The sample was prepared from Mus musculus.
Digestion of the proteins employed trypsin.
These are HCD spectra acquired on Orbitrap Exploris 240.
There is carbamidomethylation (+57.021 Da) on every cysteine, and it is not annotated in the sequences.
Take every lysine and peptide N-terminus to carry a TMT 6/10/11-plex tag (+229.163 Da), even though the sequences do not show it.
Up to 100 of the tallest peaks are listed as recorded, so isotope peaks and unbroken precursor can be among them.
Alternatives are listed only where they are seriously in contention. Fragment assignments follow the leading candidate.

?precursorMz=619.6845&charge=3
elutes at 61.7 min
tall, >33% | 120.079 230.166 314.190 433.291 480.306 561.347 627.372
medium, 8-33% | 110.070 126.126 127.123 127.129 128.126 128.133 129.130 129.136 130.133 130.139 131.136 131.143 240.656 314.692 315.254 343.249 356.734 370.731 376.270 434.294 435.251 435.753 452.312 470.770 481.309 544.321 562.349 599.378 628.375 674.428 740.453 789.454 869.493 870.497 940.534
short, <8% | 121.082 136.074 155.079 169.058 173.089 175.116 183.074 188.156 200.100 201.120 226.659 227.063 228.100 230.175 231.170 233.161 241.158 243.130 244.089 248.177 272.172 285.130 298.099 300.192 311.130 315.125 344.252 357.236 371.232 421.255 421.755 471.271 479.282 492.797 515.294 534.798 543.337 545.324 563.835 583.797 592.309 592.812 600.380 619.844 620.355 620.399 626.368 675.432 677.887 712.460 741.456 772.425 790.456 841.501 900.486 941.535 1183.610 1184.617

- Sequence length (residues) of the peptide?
  12 residues long.

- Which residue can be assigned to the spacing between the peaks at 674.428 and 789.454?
  The peaks are 115.026 apart, matching aspartate (D) with residue mass 115.027.

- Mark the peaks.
  - 110.070: immonium H
- 120.079: immonium F
- 121.082: immonium F 13C
- 126.126: reporter
- 127.123: reporter
- 127.129: reporter
- 128.126: reporter
- 128.133: reporter
- 129.130: reporter
- 129.136: reporter
- 130.133: reporter
- 130.139: reporter
- 131.136: reporter
- 131.143: reporter
- 200.100: int. AQ
- 230.166: whole tag
- 231.170: whole tag 13C
- 240.656: b(2)^2+
- 241.158: b(2)^2+ 13C
- 243.130: int. IE
- 244.089: int. QD
- 285.130: int. HF
- 314.190: b(3)^2+
- 314.692: b(3)^2+ 13C
- 315.125: int. AQD
- 315.254: a(1)
- 343.249: b(1)
- 344.252: b(1) 13C
- 370.731: b(4)^2+
- 371.232: b(4)^2+ 13C
- 376.270: y(1)
- 433.291: y(2)
- 434.294: y(2) 13C
- 435.251: b(5)^2+
- 435.753: b(5)^2+ 13C
- 452.312: a(2)
- 470.770: b(6)^2+
- 471.271: b(6)^2+ 13C
- 480.306: b(2)
- 481.309: b(2) 13C
- 534.798: b(7)^2+
- 543.337: y(3)-18
- 544.321: y(3)-17
- 545.324: y(3)-17 13C
- 561.347: y(3)
- 562.349: y(3) 13C
- 583.797: b(8)-17^2+
- 592.309: b(8)^2+
- 592.812: b(8)^2+ 13C
- 599.378: a(3)
- 600.380: a(3) 13C
- 627.372: b(3)
- 628.375: b(3) 13C
- 674.428: y(4)
- 675.432: y(4) 13C
- 712.460: a(4)
- 740.453: b(4)
- 741.456: b(4) 13C
- 772.425: y(5)-17
- 789.454: y(5)
- 790.456: y(5) 13C
- 841.501: a(5)
- 869.493: b(5)
- 870.497: b(5) 13C
- 900.486: y(6)-17
- 940.534: b(6)
- 941.535: b(6) 13C
- 1183.610: b(8)
- 1184.617: b(8) 13C

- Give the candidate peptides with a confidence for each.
  1. IHFIEAQDLQGK (prob. 0.99)